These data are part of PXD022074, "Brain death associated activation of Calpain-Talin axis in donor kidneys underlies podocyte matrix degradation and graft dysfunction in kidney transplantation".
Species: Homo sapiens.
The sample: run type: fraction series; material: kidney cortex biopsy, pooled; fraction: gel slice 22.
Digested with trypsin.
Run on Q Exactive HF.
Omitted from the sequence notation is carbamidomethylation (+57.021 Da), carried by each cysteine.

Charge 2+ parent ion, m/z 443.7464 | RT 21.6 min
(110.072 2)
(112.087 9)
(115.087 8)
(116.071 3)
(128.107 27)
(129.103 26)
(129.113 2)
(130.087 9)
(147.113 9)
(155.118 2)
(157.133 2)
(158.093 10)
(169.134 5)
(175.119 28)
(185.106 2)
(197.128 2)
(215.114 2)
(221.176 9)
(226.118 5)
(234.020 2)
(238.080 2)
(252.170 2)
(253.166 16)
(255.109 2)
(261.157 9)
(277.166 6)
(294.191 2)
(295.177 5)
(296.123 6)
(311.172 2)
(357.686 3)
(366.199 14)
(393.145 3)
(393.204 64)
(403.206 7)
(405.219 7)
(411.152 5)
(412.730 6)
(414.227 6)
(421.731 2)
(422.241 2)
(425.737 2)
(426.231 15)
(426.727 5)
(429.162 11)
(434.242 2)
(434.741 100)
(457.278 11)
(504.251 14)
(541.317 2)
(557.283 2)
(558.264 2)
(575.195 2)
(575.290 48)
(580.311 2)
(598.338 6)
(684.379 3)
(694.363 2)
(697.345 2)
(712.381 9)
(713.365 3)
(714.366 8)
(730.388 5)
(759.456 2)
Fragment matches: 175.119 y1 | 403.206 y4 | 504.251 y5 | 575.290 y6 | 366.199 y7++ | 541.317 b5 | 598.338 b6 | 712.381 b7 | 158.093 y1-NH3 | 557.283 y6-H2O | 558.264 y6-NH3 | 714.366 y7-NH3 | 357.686 y7-NH3++ | 294.191 b2-H2O | 295.177 b2-NH3 | 580.311 b6-H2O | 694.363 b7-H2O | 128.107 a1 | 684.379 a7 | 434.741 prec-H2O++ | 112.087 immonium R-NH3 | 129.113 immonium R
Peptide candidates:
#1 [Acetyl]-LRATGGNR | 85%
#2 another sequence or form | 15%
Modifications: acetylation on the N-terminus; Precursor mass error: +0.2 ppm; Bonds covered: 7 of 7; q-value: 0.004; Stretches of unproven order: none